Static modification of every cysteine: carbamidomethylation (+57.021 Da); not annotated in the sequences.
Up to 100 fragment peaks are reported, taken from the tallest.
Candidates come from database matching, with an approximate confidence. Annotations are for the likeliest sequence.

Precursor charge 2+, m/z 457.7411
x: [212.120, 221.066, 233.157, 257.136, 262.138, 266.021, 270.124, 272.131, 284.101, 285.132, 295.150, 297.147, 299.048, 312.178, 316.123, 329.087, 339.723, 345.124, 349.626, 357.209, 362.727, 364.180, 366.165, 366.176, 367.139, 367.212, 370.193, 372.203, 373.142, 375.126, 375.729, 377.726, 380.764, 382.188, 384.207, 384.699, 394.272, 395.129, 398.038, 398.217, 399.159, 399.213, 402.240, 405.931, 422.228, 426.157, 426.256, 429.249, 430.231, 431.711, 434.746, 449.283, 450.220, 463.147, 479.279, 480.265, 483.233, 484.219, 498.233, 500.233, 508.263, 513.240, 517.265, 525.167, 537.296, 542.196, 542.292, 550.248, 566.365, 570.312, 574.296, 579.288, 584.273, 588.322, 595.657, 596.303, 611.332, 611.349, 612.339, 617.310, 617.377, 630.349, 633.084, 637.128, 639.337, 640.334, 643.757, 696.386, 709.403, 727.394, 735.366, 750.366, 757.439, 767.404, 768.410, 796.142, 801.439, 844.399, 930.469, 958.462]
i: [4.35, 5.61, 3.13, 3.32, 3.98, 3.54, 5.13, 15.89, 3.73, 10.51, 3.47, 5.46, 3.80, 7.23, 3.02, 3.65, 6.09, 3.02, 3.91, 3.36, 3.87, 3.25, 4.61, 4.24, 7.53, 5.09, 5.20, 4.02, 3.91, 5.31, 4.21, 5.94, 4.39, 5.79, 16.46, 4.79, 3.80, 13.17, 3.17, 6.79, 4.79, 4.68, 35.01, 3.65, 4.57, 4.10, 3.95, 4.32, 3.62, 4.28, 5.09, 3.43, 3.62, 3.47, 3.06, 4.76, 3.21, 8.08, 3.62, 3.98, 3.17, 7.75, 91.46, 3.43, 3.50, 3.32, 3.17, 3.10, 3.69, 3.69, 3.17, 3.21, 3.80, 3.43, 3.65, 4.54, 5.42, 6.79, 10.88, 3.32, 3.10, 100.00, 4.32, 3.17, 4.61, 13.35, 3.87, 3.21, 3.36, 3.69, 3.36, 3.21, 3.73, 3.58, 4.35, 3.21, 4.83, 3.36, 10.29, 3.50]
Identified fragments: 402.240 (y_4); 517.265 (y_5); 630.349 (y_6); 767.404 (y_7); 384.207 (y_7++); 285.132 (b_2); 398.217 (b_3); 513.240 (b_4); 272.131 (y_3-NH3); 612.339 (y_6-H2O); 257.136 (a_2); 366.176 (internal-HID)
Plausible peptides:
1) FHIDIGGR 90%
Modified residues: none
Monoisotopic mass: 913.4770 Da
Intensity explained: 44%
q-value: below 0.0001
Neutral mass: 913.468 Da
Termini: one end was not made by the enzyme
Order taken from the database: I5-R8

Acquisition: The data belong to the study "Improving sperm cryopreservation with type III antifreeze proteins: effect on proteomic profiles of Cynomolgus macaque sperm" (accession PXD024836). Conditions of this sample: organism: Macaca fascicularis; material: sperm. The digestion used trypsin. Which instrument? timsTOF Pro.